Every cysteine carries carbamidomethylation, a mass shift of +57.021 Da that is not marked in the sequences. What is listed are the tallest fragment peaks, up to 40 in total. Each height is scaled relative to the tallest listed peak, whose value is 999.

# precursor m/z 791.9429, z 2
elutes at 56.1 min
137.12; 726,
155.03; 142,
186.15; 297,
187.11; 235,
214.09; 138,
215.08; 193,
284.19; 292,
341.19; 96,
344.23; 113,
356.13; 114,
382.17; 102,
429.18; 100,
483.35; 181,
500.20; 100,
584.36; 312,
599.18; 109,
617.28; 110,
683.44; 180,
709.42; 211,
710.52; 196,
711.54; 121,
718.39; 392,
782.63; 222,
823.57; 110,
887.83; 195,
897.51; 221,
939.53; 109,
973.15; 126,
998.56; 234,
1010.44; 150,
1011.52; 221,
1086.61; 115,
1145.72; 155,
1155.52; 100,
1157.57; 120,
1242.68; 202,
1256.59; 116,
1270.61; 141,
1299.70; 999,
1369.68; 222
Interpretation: FK(+8.01)GPFTDVVTTNLK(+8.01) [confident]
Mass error: -1.6 ppm
Matched intensity: 58%
Backbone bonds with an ion: 12 of 13
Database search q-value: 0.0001
From protein: Vesicle-associated membrane protein-associated protein A (VAPA, Q9P0L0)
Position in protein: 25-38
Residues whose order the peaks leave open: N12-L13
Fragment assignments: 137.12 = y1-H2O+, 155.03 = y1+, 284.19 = b2+, 341.19 = b3+, 382.17 = y3+, 483.35 = y4+, 500.20 = b9++ or y9++, 584.36 = y5+, 683.44 = y6+, 709.42 = y13-H2O++, 718.39 = y13++, 782.63 = y7+, 897.51 = y8+, 998.56 = y9+, 1145.72 = y10+, 1242.68 = y11+, 1299.70 = y12+

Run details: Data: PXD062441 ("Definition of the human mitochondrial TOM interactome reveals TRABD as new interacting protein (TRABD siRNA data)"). The sample was prepared from Homo sapiens. Sample conditions: strain: HEK293 Flp-In T-REx; material: whole cell lysate; medium: SILAC DMEM high glucose with 10% dialyzed FBS; time: 72 h after siRNA transfection; silac mix: TRABD siRNA versus non-targeting siRNA. Digestion enzyme: trypsin. The mass spectrometer used was Orbitrap Ascend, with HCD as the fragmentation method. The fragment scans are low resolution (about ±0.5 m/z).